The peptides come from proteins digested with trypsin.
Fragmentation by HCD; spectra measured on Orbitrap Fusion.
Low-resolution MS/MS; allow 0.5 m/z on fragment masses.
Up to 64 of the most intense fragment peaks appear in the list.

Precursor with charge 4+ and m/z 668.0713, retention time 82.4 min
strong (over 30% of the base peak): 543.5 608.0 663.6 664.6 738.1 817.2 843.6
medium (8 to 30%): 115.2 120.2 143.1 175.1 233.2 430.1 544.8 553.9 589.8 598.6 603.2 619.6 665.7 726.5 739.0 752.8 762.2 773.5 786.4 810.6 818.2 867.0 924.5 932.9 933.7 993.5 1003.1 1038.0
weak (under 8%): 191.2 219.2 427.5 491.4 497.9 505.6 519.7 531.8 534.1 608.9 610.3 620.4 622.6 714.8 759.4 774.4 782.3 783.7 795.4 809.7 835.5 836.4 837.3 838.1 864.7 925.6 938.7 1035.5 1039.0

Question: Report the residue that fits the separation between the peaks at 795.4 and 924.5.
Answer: Between the peaks lies a gap of 129.1, matching glutamate (E), for which the residue mass is 129.0.

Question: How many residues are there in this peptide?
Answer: Residue count: 24.

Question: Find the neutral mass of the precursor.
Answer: From (m/z − 1.00728) × 4 we get 2668.256 Da.

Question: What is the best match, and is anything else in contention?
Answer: AADAEHAEELSAFLEGRLPEGWDR
Confidence in the match: 99%

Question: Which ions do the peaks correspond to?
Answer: a2 at 115.2, imm F at 120.2, b2 at 143.1, y1 at 175.1, y9²⁺ at 543.5, b12²⁺ at 598.6, y10²⁺ at 608.0, parent-H2O⁴⁺ at 663.6, y11²⁺ at 664.6, y12²⁺ or y19³⁺ at 738.1, y6 at 759.4, y13²⁺ at 773.5, b8 at 795.4, y14²⁺ at 817.2, y23³⁺ at 867.0, b9 at 924.5, b9 iso1 at 925.6, y17-H2O²⁺ at 993.5, y18²⁺ at 1038.0

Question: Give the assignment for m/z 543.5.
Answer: m/z 543.5 = y9²⁺; the last 9 residues (GRLPEGWDR), charge 2+.

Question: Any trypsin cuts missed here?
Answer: 1, C-terminal to R17.

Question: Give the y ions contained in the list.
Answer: y1, y6, y9, y10, y11, y13, y14, y18 and y23.

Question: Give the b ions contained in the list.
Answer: b2, b8, b9 and b12.